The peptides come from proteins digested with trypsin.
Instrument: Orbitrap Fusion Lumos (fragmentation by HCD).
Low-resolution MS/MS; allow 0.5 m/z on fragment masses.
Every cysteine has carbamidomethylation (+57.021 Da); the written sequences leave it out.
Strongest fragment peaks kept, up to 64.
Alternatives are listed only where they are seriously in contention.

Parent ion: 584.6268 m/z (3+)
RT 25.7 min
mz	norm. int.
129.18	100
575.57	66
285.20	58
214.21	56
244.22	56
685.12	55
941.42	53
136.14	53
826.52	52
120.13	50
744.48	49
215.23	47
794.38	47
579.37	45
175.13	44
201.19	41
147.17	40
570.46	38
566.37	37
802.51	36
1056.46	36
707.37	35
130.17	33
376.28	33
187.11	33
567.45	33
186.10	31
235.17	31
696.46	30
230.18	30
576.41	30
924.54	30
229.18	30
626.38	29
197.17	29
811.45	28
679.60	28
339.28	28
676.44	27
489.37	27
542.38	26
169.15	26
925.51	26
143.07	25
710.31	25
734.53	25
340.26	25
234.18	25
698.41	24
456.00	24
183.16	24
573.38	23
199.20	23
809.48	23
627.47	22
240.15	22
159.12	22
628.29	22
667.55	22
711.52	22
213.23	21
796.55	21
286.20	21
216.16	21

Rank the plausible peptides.
VNAVNDGGDNGLHLAASK
Chance of being right: 99%

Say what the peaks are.
y1-H2O	129.18
y1	147.17
a2	186.10
b2-NH3	197.17
b2	214.21
y2	234.18
b3	285.20
y4	376.28
y9^2	456.00
y5	489.37
y12^2	570.46
y6	626.38
y14^2	685.12
b8-NH3	710.31
y15^2	734.53
y8	796.55

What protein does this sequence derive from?
Protein kinase domain-containing protein (A0A913WW94), residues 60 to 77.

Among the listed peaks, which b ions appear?
b2 and b3.

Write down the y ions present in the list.
y1, y2, y4, y5, y6, y8, y9, y12, y14 and y15.

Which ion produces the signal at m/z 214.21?
The peak at m/z 214.21 comes from b2, that is, the first 2 residues (VN), charge 1+.